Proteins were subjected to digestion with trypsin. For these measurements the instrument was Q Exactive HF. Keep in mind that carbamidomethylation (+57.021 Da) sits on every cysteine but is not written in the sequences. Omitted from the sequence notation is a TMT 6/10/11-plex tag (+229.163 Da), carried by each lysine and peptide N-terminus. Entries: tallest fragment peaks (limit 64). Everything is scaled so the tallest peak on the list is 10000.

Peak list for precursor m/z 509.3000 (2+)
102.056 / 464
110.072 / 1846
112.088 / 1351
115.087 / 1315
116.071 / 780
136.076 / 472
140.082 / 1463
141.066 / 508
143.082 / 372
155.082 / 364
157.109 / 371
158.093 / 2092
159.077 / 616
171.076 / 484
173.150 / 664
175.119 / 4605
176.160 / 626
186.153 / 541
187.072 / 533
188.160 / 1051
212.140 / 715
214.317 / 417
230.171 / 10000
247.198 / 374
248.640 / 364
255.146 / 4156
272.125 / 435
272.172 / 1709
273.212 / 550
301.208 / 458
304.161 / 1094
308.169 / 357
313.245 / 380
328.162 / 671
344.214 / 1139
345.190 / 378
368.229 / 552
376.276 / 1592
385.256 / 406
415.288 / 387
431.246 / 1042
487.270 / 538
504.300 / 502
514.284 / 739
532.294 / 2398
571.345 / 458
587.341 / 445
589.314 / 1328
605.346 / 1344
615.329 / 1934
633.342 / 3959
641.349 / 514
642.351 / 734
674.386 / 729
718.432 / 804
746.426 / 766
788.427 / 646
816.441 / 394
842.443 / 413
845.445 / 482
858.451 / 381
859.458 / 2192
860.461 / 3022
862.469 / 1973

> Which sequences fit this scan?
NSTTLPR (confidence 99%)

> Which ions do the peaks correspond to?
{"112.088": "R-NH3 immonium", "157.109": "y1-H2O", "158.093": "y1-NH3", "175.119": "y1", "230.171": "cleaved tag", "255.146": "y2-NH3", "272.172": "y2", "344.214": "b1", "368.229": "y3-NH3", "385.256": "y3", "431.246": "b2", "504.300": "a3", "514.284": "b3-H2O", "532.294": "b3", "605.346": "a4", "615.329": "b4-H2O", "633.342": "b4", "674.386": "y6", "718.432": "a5", "746.426": "b5"}

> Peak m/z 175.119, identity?
Identity of m/z 175.119: y1 - the last residue (R), charge 1+.

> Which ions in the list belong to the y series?
y1, y2, y3 and y6.

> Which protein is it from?
Vasodilator-stimulated phosphoprotein (Vasp, P70460), residues 308 to 314.